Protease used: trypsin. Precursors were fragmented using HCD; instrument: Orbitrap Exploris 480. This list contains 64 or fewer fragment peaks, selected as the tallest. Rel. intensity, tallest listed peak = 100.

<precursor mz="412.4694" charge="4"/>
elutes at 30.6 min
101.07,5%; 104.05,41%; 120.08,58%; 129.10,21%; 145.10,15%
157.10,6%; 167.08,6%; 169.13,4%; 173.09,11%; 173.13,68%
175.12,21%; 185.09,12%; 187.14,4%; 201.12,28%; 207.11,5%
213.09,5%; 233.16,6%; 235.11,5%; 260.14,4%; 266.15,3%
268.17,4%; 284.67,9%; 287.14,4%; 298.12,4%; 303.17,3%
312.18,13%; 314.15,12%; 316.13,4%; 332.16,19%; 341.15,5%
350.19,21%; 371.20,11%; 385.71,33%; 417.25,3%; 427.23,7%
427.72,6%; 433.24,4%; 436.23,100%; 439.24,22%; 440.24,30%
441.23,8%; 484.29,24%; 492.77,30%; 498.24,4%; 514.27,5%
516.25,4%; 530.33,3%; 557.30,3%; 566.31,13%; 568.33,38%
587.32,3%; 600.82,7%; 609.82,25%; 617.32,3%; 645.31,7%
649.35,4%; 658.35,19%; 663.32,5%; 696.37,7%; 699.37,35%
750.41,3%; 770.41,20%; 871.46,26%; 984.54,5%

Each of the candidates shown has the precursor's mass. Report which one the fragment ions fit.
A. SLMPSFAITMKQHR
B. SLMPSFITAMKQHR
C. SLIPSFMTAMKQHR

Best fit: B

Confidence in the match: near certain, 99%
Identified fragments:
- immonium Q, 101.07
- immonium M, 104.05
- immonium F, 120.08
- internal TA-CO, 145.10
- internal PS-CO, 157.10
- internal PS-H2O, 167.08
- internal TA, 173.09
- a2, 173.13
- y1, 175.12
- internal PS, 185.09
- b2, 201.12
- internal SF-CO, 207.11
- internal SF, 235.11
- internal MK, 260.14
- y4++, 284.67
- internal MPS-H2O, 298.12
- y2, 312.18
- b3-H2O, 314.15
- internal MPS, 316.13
- b3, 332.16
- y5++, 350.19
- y6++, 385.71
- y7-H2O++, 427.23
- y7-NH3++, 427.72
- y7++, 436.23
- y11+++, 439.24
- y3, 440.24
- y8++, 492.77
- b5-H2O, 498.24
- b5, 516.25
- y9-H2O++, 557.30
- y9++, 566.31
- y4, 568.33
- y10-H2O++, 600.82
- y10++, 609.82
- b6-H2O, 645.31
- y11-H2O++, 649.35
- y11++, 658.35
- b6, 663.32
- y5, 699.37
- y6, 770.41
- y7, 871.46
- y8, 984.54